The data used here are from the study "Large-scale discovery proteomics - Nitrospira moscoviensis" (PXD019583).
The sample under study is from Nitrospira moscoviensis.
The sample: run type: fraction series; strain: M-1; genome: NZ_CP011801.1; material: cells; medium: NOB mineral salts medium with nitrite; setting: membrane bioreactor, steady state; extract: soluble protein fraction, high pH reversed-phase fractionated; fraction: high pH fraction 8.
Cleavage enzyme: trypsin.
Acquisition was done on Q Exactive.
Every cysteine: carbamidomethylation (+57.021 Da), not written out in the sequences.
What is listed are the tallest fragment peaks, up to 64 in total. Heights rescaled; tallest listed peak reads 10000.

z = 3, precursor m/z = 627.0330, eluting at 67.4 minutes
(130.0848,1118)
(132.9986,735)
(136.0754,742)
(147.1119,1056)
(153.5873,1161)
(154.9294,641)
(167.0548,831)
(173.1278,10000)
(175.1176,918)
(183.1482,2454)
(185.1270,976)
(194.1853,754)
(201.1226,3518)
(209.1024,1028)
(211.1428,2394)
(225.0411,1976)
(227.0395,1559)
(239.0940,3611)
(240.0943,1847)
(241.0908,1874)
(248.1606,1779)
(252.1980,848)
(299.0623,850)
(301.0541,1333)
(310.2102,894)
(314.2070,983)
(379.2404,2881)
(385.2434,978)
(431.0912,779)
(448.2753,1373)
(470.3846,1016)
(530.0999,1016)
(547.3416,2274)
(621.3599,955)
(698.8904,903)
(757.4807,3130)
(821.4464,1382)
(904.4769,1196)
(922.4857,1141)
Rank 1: SLIAVHAETVTPIVSLTK (prob. 99%)
Modified residues: none | Monoisotopic mass: 1878.0826 Da | Error: -2.9 ppm | Share of listed intensity explained: 64% | Bonds covered: 11 of 17 | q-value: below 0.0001 | Residues the ladder does not order: S1-L2, V5-H6, A7-E8, V10-T11, P12-I13, S15-L16
Annotated peaks:
130.0848,y1-NH3
147.1119,y1
173.1278,a2
183.1482,int(PI-CO)
185.1270,int(IA)
201.1226,b2
209.1024,int(HA)
211.1428,int(PI)
248.1606,y2
310.2102,int(PIV)
314.2070,b3
379.2404,y7++
385.2434,b4
448.2753,y4
547.3416,y5
621.3599,b6
757.4807,y7
821.4464,b8
904.4769,b9-H2O
922.4857,b9